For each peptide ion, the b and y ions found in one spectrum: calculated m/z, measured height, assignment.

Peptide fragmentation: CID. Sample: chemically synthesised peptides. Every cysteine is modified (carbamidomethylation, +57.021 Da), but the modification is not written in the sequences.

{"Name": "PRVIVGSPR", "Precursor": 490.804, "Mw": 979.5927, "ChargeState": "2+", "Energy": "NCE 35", "productMz": [175.119,254.161,272.172,311.705,353.230,355.221,359.204,364.227,403.748,416.225,442.277,466.314,515.294,565.382,622.404,628.378,709.436,727.446,806.488], "y": [12,39,12,3,6,2,5,6,3,30,21,14,29,19,12,39,54,100,11], "annotation": ["y1","b2","y2","b6++","b3","b7++","y3","y7++","b8++","y4","y8++","b4","y5","b5","b6","y6","b7","y7","b8"]}

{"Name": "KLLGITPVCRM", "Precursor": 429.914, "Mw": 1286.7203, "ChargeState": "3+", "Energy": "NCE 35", "productMz": [313.715,331.659,355.270,362.242,382.183,412.292,466.190,467.236,523.778,525.376,565.258,569.842,580.320,626.424,662.311], "y": [21,100,1,3,20,10,11,3,1,24,4,2,1,36,25], "annotation": ["b6++","y5++","b3","b7++","y6++","b4","y3","y8++","y9++","b5","y4","b10++","y10++","b6","y5"]}

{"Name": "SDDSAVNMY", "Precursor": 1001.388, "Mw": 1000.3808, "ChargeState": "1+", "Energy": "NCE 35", "productMz": [427.165,476.162,526.233,575.231,597.270,684.302,689.274,799.329,820.314], "y": [3,6,6,28,2,2,14,1,100], "annotation": ["y3","b5","y4","b6","y5","y6","b7","y7","b8"]}

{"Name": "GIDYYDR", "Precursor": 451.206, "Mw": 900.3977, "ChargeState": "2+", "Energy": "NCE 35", "productMz": [171.113,175.119,286.140,290.146,366.153,422.695,612.266,616.273,727.293,731.299], "y": [21,5,15,4,5,1,2,21,1,100], "annotation": ["b2","y1","b3","y2","y5++","y6++","b5","y4","b6","y5"]}

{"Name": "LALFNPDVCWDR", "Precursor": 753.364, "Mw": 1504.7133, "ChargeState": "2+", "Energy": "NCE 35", "productMz": [290.146,298.213,445.281,474.206,476.225,531.227,559.324,604.761,636.256,656.377,661.303,696.822,735.324,771.404,850.351,870.472,947.404,1030.503,1061.447,1208.515,1216.582,1321.599,1331.609], "y": [2,7,6,2,5,9,18,5,24,1,13,4,18,2,5,6,100,2,44,17,1,2,2], "annotation": ["y2","b3","b4","y7++","y3","y8++","b5","y9++","y4","b6","y10++","y11++","y5","b7","y6","b8","y7","b9","y8","y9","b10","y10","b11"]}

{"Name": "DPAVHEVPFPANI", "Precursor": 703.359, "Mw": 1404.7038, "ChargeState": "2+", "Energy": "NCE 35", "productMz": [246.145,284.124,383.193,414.235,520.251,545.272,561.303,580.790,637.812,645.846,649.294,658.356,748.362,757.424,845.415,992.484,1023.526,1160.573], "y": [6,6,1,55,1,4,3,6,55,4,4,71,82,2,3,100,3,14], "annotation": ["y2","b3","b4","y4","b5","b10++","y5","b11++","b12++","y12++","b6","y6","b7","y7","b8","b9","y9","b11"]}

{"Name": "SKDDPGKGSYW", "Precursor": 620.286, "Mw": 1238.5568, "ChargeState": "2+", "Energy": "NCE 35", "productMz": [205.097,216.134,331.161,368.160,446.188,512.214,518.241,543.241,576.770,600.262,640.309,697.330,728.357,794.383,872.411,909.410,1024.437,1035.474], "y": [3,7,6,5,83,2,9,1,3,1,2,3,9,100,4,7,15,10], "annotation": ["y1","b2","b3","y2","b4","y4","b10++","b5","y10++","b6","y5","y6","b7","y7","b9","y8","y9","b10"]}

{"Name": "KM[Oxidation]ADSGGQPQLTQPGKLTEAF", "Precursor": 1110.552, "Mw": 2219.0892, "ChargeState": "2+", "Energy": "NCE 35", "productMz": [462.202,663.277,708.393,728.348,765.414,791.335,836.439,862.467,877.449,927.973,972.987,990.525,992.494,1016.447,1028.012,1046.504,1091.573,1129.531,1204.657,1230.578,1358.637,1429.769,1671.870,1758.902], "y": [12,4,4,4,4,28,4,100,16,8,8,4,32,8,24,8,16,8,12,20,64,72,8,36], "annotation": ["b4","b7","y6","b14++","y7","b8","y16++","y8","b17++","b18++","y19++","y9","b19++","b10","b20++","y20++","y10","b11","y11","b12","b13","y13","y16","y17"]}

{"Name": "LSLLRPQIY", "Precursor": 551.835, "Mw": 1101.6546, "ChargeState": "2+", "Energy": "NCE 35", "productMz": [182.081,201.123,295.165,314.207,338.692,395.235,404.756,423.224,427.292,451.777,461.298,495.293,520.277,583.393,676.378,789.462,808.504,902.546,921.588,989.578], "y": [10,5,9,4,2,2,14,1,6,9,100,7,36,33,21,18,20,18,21,8], "annotation": ["y1","b2","y2","b3","y5++","y6++","b7++","y3","b4","y7++","b8++","y8++","y4","b5","y5","y6","b7","y7","b8","y8"]}

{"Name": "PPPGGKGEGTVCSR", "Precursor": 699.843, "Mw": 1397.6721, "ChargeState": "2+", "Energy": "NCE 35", "productMz": [422.182,521.250,525.753,534.303,554.264,602.791,622.298,651.317,679.319,720.367,808.362,865.383,993.478,1050.500,1107.521,1204.574,1301.627], "y": [2,1,3,4,3,54,1,100,8,3,2,14,1,1,2,18,1], "annotation": ["y3","y4","y10++","b6","y11++","y12++","y5","y13++","y6","b8","y7","y8","y9","y10","y11","y12","y13"]}

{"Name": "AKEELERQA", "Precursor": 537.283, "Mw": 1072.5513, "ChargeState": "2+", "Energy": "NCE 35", "productMz": [200.139,218.114,286.158,329.182,374.215,428.730,437.717,458.225,492.759,501.764,503.257,571.309,616.341,700.351,745.384,856.452,874.427], "y": [19,1,3,13,17,4,6,6,25,39,27,6,29,9,39,20,100], "annotation": ["b2","y2","b5++","b3","y3","b7++","y7++","b4","b8++","y8++","y4","b5","y5","b6","y6","b7","y7"]}

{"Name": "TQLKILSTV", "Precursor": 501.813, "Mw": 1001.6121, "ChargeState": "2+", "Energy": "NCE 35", "productMz": [219.134,230.114,306.166,343.198,419.250,443.274,451.289,471.293,532.334,584.377,660.429,697.461,773.513,784.493,885.540], "y": [33,49,22,18,9,100,4,7,5,9,27,67,96,22,29], "annotation": ["y2","b2","y3","b3","y4","b8++","y8++","b4","y5","b5","y6","b6","y7","b7","b8"]}